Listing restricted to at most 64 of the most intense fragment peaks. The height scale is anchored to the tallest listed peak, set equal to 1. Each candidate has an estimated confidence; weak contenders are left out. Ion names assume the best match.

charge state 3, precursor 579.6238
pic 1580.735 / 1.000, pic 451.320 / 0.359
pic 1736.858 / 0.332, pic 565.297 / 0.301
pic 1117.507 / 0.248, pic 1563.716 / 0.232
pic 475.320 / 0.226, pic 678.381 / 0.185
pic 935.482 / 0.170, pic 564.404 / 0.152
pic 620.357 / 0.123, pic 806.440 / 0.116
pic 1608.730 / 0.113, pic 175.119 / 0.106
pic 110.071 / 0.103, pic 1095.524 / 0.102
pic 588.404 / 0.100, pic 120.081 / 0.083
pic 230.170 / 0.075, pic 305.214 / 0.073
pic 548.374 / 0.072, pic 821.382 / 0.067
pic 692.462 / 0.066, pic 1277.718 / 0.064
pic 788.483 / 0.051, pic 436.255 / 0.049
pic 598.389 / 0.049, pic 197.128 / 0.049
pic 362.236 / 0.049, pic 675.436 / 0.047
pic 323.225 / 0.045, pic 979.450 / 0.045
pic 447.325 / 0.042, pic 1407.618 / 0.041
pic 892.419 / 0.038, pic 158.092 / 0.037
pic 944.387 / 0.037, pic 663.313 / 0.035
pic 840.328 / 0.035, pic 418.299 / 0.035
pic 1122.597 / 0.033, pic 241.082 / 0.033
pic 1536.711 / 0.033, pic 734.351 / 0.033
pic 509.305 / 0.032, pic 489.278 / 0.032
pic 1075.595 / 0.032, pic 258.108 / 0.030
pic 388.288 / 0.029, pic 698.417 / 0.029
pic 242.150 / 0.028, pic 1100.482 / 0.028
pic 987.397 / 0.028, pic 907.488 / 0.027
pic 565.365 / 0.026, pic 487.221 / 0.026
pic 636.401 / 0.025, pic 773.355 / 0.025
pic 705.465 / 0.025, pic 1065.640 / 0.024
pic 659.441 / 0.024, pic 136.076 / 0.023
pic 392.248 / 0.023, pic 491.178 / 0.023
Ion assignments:
* 120.08 = imm(F)
* 158.09 = y1-NH3
* 175.12 = y1
* 305.21 = whole tag
* 392.25 = b1
* 489.28 = y4
* 620.36 = b3
* 840.33 = y7-NH3
* 987.40 = y8-NH3
* 1100.48 = y9-NH3
* 1117.51 = y9
* 1736.86 = prec
ID: [TMTpro]-SLDLFGC[Carbamidomethyl]EVTNR with a sodium ion in place of a proton (+21.982 Da); the site is not settled [low]
Neutral mass: 1735.850 Da

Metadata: The origin of the sample is Mus musculus. Digestion was done with trypsin. The experiment used Orbitrap Fusion Lumos as its mass spectrometer.